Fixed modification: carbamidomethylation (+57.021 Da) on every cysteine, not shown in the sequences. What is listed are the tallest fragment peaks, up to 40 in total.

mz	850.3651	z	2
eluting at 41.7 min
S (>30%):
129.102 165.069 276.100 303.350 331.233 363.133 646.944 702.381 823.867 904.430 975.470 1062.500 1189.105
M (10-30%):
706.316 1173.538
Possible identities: {"M[Oxidation]QSM[Oxidation]QSASDNAGELAK": 0.90}
Modifications: oxidation on M1 and oxidation on M4; Calculated mass: 1698.7189 Da; Mass error: -1.9 ppm; Bonds covered: 7 of 15; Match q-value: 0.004; Observed mass: 1698.716 Da; Residues the ladder does not order: M1-Q2, M4-Q5, S8-D9, N10-E13, L14-K16
Peak labels: y1-H2O (129.102) | b2 (276.100) | y3 (331.233) | b3 (363.133) | y7 (702.381) | y9 (904.430) | y10 (975.470) | y11 (1062.500) | y12-NH3 (1173.538)

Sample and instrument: Recorded for this sample: organism: microbial mat metagenome (Epsilon- and Gammaproteobacteria); material: filamentous microbial biofilm; setting: shallow-water marine gas vent, about 3 m depth; extract: total protein, Laemmli buffer and urea, in-gel trypsin digest; method: label-free nanoLC-MS/MS, C18, Q Exactive HF, data-dependent acquisition. Peptides were produced with trypsin as the protease.